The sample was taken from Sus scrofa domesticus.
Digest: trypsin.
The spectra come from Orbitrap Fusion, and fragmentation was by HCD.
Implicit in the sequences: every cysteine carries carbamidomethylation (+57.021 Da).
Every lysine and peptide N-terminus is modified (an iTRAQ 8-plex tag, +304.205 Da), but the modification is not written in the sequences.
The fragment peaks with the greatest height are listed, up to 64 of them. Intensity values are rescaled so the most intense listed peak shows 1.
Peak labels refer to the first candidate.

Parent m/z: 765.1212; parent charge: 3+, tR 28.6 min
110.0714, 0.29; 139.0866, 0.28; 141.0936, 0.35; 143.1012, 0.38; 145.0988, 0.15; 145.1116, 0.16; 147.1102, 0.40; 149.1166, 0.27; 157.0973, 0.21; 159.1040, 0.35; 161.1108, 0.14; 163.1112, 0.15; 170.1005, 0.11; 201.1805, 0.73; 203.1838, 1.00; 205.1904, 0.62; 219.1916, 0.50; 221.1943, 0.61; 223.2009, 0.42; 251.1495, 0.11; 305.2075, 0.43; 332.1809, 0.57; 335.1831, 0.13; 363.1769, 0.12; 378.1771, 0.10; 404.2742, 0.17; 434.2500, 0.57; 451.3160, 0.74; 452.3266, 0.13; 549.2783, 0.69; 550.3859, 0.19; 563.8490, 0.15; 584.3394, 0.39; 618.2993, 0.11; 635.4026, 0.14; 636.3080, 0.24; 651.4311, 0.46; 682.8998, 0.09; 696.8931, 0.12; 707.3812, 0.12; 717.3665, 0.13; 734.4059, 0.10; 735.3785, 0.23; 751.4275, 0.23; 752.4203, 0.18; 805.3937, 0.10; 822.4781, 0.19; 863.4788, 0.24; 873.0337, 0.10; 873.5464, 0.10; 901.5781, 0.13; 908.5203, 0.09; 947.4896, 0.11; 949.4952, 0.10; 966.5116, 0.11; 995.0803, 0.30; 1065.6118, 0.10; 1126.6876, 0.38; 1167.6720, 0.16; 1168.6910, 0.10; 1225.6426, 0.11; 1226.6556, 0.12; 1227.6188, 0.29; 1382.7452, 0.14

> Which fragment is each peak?
y1 = 451.3160, y2 = 550.3859, y3 = 651.4311, y5 = 901.5781, y8 = 1126.6876, y8++ = 563.8490, y11++ = 873.0337, b1 = 434.2500, b2 = 549.2783, b3 = 636.3080, b4 = 735.3785, b5 = 1167.6720, b5++ = 584.3394, b8++ = 696.8931, b3-H2O = 618.2993, b4-H2O = 717.3665, b11-H2O++ = 863.4788, a4 = 707.3812, int. PGAH = 363.1769, H immonium = 110.0714

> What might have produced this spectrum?
#1 EDSVKPGAHLTVK - 99%

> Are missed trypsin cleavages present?
None present.

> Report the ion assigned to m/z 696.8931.
The peak at m/z 696.8931 is the ion b8++, which here means the first 8 residues (EDSVKPGA), charge 2+.

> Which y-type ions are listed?
y1, y2, y3, y5, y8 and y11.